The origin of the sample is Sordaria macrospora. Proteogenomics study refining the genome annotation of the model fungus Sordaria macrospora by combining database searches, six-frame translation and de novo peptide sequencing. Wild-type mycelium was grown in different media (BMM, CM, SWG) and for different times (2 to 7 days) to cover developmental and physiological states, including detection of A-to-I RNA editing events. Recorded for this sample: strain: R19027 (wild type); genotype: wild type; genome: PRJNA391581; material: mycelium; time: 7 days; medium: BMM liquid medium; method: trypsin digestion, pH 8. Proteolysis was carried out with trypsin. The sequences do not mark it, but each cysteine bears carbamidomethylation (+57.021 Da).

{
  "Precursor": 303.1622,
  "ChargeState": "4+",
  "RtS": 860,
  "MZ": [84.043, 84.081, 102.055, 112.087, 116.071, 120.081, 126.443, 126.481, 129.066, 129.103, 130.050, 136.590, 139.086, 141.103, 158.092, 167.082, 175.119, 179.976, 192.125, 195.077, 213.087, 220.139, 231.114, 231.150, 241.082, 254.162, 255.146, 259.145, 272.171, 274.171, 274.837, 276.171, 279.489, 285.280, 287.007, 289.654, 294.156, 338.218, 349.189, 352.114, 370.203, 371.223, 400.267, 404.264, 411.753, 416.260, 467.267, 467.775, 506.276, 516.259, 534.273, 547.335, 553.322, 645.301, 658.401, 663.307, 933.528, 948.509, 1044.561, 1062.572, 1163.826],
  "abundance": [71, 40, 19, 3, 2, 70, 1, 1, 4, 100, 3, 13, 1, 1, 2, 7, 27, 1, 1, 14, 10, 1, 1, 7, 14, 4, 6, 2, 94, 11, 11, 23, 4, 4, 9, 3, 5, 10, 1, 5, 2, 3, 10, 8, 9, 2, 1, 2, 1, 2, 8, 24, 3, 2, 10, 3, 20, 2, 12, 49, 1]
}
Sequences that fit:
1. EEEFKFKPR (prob. 99%)
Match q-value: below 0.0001
Protein match: PWWP domain-containing protein (SMACR_04341, A0A8S9A1I4)
Species: Sordaria macrospora
Order not fixed by the main ion series: none
Ion assignments:
mz,ion
272.171,y2
84.043,immonium E-H2O
120.081,immonium F
1062.572,y8-H2O
84.081,immonium K-NH3
175.119,y1
547.335,y4
276.171,int FK
933.528,y7-H2O
102.055,a1
241.082,b2-H2O
136.590,y2²⁺
274.837,y6³⁺
274.171,y4²⁺
658.401,y5-NH3
338.218,y5²⁺
400.267,y3
411.753,y6²⁺
404.264,int KFK
255.146,y2-NH3
254.162,y2-H2O
112.087,immonium R-NH3
158.092,y1-NH3
192.125,y3-NH3²⁺
467.267,y7-H2O²⁺